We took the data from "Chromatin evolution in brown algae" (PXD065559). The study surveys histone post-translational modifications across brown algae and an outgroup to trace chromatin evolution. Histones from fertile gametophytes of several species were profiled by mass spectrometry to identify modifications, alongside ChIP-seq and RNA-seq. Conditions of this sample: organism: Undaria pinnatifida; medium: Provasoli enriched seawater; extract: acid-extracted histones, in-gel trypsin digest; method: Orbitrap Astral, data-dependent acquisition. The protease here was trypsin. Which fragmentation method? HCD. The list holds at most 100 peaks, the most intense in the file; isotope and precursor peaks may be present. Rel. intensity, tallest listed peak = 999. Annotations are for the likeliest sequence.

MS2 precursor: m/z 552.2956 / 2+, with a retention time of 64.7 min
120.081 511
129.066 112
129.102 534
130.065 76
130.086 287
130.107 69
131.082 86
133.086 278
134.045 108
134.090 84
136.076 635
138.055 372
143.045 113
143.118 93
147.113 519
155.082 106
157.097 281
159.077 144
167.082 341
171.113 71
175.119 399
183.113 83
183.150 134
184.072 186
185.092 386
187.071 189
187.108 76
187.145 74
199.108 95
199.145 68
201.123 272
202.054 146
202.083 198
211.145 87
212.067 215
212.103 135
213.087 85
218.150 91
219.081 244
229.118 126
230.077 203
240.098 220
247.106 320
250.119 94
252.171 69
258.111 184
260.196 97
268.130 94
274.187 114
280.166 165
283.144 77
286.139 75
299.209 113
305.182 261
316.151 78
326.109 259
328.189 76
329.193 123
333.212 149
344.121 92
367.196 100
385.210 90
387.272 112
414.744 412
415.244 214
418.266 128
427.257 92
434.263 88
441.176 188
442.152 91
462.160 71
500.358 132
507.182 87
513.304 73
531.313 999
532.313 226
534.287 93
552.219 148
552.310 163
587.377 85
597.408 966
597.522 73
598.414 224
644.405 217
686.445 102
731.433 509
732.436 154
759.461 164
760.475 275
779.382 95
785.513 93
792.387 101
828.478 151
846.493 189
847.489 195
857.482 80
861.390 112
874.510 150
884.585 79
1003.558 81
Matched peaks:
m/z 597.41: y(5)
m/z 136.08: imm. Y
m/z 175.12: y(1)
m/z 760.48: y(6)
m/z 326.11: b(4)-H2O
m/z 598.41: y(5) 13C
m/z 212.07: b(3)-H2O
m/z 230.08: b(3)
m/z 202.08: a(3)
m/z 874.51: y(7)
m/z 500.36: y(4)
m/z 274.19: y(2)
m/z 143.05: b(2)
m/z 299.21: y(5)++
m/z 387.27: y(3)
m/z 344.12: b(4)
m/z 507.18: b(5)
m/z 857.48: y(7)-NH3
Plausible peptides:
1. (+27.99)-GGSNYPILVR [strong, 85%]
Formula: C49H78N14O15
Calculated mass: 1102.5771 Da
Intensity explained: 24%
Backbone bonds with an ion: 8 of 9
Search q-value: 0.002